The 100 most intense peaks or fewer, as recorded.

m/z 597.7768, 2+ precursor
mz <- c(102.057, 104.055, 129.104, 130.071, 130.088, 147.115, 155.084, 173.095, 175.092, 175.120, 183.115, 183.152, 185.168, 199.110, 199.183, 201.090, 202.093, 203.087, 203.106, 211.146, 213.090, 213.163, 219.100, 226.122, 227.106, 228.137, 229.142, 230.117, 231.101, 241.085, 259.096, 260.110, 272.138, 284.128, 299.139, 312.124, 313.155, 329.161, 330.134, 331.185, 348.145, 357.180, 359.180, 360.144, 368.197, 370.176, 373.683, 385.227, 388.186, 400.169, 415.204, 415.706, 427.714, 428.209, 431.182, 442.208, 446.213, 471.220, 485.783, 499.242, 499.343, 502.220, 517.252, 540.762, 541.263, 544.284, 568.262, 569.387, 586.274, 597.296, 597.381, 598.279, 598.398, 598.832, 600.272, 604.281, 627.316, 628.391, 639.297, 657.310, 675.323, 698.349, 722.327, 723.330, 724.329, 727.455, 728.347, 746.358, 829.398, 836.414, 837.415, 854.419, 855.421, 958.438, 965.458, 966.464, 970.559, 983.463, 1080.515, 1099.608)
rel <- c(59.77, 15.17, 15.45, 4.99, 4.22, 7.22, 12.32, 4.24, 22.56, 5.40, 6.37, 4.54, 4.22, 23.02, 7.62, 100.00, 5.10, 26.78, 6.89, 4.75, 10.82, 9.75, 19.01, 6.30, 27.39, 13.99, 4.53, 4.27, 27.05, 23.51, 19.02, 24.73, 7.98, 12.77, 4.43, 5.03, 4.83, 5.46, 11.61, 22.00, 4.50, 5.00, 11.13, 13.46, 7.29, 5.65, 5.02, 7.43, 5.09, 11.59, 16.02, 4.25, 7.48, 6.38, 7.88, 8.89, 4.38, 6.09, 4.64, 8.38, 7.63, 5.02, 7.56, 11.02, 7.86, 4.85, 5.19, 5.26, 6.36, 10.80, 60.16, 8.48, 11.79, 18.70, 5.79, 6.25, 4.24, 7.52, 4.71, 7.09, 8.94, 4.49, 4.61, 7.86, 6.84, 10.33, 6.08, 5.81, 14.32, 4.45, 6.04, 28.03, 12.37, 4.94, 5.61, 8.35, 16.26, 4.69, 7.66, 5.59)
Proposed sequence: MAGVSASAATEEA (near certain, 99%)
Chemical formula: C47H79N13O21S
Mass error: +13.1 ppm
Share of listed intensity explained: 40%
Cleavages seen: 10 of 12
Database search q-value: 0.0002
Protein match: Large ribosomal subunit protein uL3 (rplC, A0A9Q3SXV7)
Residues: 215-227
Organism: Leuconostoc gasicomitatum
Order taken from the database: M1-A2, E12-A13
Peak identities:
201.090  y2-H2O
102.057  imm E
203.087  b2
260.110  b3
175.092  a2
331.185  a4
219.100  y2
104.055  imm M
829.398  b10-H2O
228.137  internal AGV
360.144  internal TEE
330.134  y3-H2O
359.180  b4
675.323  b8
499.242  b6-H2O
431.182  y4-H2O
517.252  b6
657.310  b8-H2O
586.274  b7-H2O
604.281  b7
728.347  b9-H2O
746.358  b9
202.093  y2-H2O isotope
502.220  y5-H2O
958.438  b11-H2O
229.142  internal AGV isotope
348.145  y3
446.213  b5
230.117  internal ASA

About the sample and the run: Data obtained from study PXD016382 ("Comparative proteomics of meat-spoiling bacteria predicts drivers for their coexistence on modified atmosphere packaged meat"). The sample: material: bacterial cells; medium: meat simulation medium; time: exponential growth phase. The sample was digested using trypsin. The instrument was Q Exactive HF-X, and the fragmentation method was HCD.